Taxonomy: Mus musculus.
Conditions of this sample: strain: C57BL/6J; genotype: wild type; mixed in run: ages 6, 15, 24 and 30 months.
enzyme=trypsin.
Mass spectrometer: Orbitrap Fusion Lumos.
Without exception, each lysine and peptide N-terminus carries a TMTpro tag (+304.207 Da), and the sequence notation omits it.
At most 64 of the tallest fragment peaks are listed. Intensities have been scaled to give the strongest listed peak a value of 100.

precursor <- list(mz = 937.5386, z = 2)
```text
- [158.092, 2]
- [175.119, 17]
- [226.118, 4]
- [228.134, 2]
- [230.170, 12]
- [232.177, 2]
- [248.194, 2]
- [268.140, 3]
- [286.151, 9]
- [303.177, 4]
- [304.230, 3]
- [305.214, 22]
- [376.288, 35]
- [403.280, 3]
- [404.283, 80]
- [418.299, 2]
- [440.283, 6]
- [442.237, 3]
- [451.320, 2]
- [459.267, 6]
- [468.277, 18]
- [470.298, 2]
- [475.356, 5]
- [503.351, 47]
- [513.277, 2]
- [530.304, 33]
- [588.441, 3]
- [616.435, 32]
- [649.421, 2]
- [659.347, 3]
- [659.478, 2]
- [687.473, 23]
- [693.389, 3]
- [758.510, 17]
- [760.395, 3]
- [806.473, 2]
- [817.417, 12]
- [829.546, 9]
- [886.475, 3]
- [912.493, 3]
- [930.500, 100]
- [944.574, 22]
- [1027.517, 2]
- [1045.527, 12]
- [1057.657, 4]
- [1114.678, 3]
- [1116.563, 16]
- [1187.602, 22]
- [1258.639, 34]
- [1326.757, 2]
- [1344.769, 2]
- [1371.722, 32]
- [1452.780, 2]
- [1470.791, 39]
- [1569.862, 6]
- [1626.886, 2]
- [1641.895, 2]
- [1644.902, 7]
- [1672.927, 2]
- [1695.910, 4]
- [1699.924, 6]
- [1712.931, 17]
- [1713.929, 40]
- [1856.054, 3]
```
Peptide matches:
- VVLAAADLGTEAGVQR | firm
Modified residues: only the fixed ones
Molecular formula: C75[13C]7H141N21[15N]2O26
Error: +1.7 ppm
Share of listed intensity explained: 81%
Bonds covered: 14 of 15
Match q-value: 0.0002
Protein match: Sepiapterin reductase (Spr, Q64105)
Residues: 64-79
Organism: Mus musculus
Order not shown by the fragments: G13-V14
Peak annotations: 930.50 [y9], 404.28 [b1], 503.35 [b2], 1470.79 [y15], 376.29 [a1], 1258.64 [y13], 530.30 [y5], 616.44 [b3], 1371.72 [y14], 687.47 [b4], 305.21 [intact tag], 944.57 [b7], 1187.60 [y12], 758.51 [b5], 175.12 [y1], 1116.56 [y11], 1045.53 [y10], 817.42 [y8], 829.55 [b6], 286.15 [y2-NH3], 459.27 [y4], 475.36 [a2], 1057.66 [b8], 303.18 [y2], 659.35 [y6], 760.40 [y7], 1114.68 [b9], 442.24 [y4-NH3], 912.49 [y9-H2O], 588.44 [a3], 513.28 [y5-NH3], 158.09 [y1-NH3], 228.13 [int(VQ)], 1326.76 [b11-H2O], 1452.78 [y15-H2O], 1027.52 [y10-H2O], 659.48 [a4], 1344.77 [b11]